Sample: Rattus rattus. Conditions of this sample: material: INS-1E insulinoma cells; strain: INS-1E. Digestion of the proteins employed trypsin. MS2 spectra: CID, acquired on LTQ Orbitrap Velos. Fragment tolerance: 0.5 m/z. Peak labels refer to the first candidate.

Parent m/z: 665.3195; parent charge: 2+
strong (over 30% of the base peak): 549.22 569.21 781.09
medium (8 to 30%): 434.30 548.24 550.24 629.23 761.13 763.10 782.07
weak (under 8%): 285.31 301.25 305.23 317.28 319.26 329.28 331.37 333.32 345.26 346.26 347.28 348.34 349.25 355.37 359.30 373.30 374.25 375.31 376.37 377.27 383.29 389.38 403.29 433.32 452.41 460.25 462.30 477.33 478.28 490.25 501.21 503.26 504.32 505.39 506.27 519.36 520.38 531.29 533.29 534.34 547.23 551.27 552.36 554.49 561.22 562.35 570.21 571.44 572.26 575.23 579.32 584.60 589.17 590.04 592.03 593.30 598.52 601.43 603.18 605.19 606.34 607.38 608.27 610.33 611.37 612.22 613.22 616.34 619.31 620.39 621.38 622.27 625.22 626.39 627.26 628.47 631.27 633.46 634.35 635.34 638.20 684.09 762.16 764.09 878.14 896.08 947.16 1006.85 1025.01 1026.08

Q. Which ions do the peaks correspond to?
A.
383.29,y3
569.21,y5
781.09,y7
434.30,b1
549.22,b2
761.13,b4
763.10,y7-H2O
531.29,b2-H2O
629.23,b3-NH3
550.24,b2 M+1
570.21,y5 M+1
762.16,b4 M+1
764.09,y7-H2O M+1
782.07,y7 M+1

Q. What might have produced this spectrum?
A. [+304.2054]-EDPDGEHAR (confidence 95%)

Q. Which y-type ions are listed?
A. y3, y5 and y7.

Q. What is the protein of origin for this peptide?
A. Heterogeneous nuclear ribonucleoprotein M (Hnrnpm, Q62826, Rattus norvegicus), residues 145 to 153.

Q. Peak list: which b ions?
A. b1, b2 and b4.